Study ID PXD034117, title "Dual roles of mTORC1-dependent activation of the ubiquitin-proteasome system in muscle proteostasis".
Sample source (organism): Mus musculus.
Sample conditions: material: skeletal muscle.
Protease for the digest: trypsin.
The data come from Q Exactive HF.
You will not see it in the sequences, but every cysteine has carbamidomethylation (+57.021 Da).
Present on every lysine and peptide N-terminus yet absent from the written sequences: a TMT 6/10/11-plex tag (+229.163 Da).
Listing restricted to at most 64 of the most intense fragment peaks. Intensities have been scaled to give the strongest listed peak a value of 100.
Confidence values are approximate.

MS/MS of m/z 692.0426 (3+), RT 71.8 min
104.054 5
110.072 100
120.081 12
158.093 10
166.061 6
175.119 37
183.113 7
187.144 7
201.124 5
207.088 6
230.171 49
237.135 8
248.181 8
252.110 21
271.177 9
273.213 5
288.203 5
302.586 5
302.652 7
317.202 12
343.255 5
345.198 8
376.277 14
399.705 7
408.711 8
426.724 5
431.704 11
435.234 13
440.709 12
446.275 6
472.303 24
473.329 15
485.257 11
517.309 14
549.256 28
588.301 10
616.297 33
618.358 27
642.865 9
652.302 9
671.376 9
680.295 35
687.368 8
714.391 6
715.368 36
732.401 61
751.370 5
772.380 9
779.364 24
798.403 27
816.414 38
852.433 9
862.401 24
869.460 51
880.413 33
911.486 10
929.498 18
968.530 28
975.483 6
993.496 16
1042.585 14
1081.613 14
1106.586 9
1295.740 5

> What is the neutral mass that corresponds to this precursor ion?
From (m/z − 1.00728) × 3 we get 2073.106 Da.

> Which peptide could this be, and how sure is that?
DM(ox)GMVTILVHNTASALR
Conf.: 98%

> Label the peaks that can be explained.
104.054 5 imm M
110.072 100 imm H
120.081 12 unassigned
158.093 10 y1-NH3
166.061 6 unassigned
175.119 37 y1
183.113 7 internal VT-H2O
187.144 7 unassigned
201.124 5 internal VT
207.088 6 unassigned
230.171 49 whole tag
237.135 8 internal VH
248.181 8 unassigned
252.110 21 internal HN
271.177 9 y2-NH3
273.213 5 unassigned
288.203 5 y2
302.586 5 unassigned
302.652 7 unassigned
317.202 12 a1
343.255 5 unassigned
345.198 8 b1
376.277 14 unassigned
399.705 7 unassigned
408.711 8 unassigned
426.724 5 y8-NH3^2+
431.704 11 unassigned
435.234 13 y8^2+
440.709 12 unassigned
446.275 6 y4
472.303 24 unassigned
473.329 15 unassigned
485.257 11 b3-CH4SO
517.309 14 y5
549.256 28 b3
588.301 10 unassigned
616.297 33 b4-CH4SO
618.358 27 y6
642.865 9 unassigned
652.302 9 a4
671.376 9 unassigned
680.295 35 b4
687.368 8 unassigned
714.391 6 y7-H2O
715.368 36 y7-NH3
732.401 61 y7
751.370 5 a5
772.380 9 unassigned
779.364 24 b5
798.403 27 unassigned
816.414 38 b6-CH4SO
852.433 9 y8-NH3
862.401 24 b6-H2O
869.460 51 y8
880.413 33 b6
911.486 10 unassigned
929.498 18 b7-CH4SO
968.530 28 y9
975.483 6 b7-H2O
993.496 16 b7
1042.585 14 b8-CH4SO
1081.613 14 y10
1106.586 9 b8
1295.740 5 y12